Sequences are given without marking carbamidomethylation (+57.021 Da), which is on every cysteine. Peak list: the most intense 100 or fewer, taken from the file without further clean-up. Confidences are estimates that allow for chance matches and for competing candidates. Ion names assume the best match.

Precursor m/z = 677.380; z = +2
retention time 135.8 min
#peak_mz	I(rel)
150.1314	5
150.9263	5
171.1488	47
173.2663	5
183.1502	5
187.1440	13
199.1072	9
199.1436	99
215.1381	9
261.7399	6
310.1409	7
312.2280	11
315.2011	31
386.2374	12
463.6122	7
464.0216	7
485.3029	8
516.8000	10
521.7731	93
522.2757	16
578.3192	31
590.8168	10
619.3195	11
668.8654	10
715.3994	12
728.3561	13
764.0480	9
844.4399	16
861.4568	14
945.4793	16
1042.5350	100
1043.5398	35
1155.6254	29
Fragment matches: {"315.2011": "y3", "386.2374": "y4", "485.3029": "y5", "715.3994": "y7", "844.4399": "y8", "945.4793": "y9", "1042.5350": "y10", "521.7731": "y10^2", "1155.6254": "y11", "578.3192": "y11^2", "199.1436": "b2", "312.2280": "b3", "171.1488": "a2", "668.8654": "p-17^2", "199.1072": "int PT", "522.2757": "y10^2 isotope", "1043.5398": "y10 isotope"}
Peptide candidates:
#1 VVLPTETEVAPAK: 90%
Elemental formula: C61H104N14O20 | Calculated monoisotopic mass: 1352.7551 Da | Explained intensity: 81% | Backbone bonds with an ion: 8 of 12 | Taxon: Homo sapiens

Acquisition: Organism(s): Homo sapiens. The sample: strain: U2OS; material: whole cell lysate; method: SILAC (light vs heavy arginine), Q Exactive Top10 DDA. Peptide fragmentation: HCD.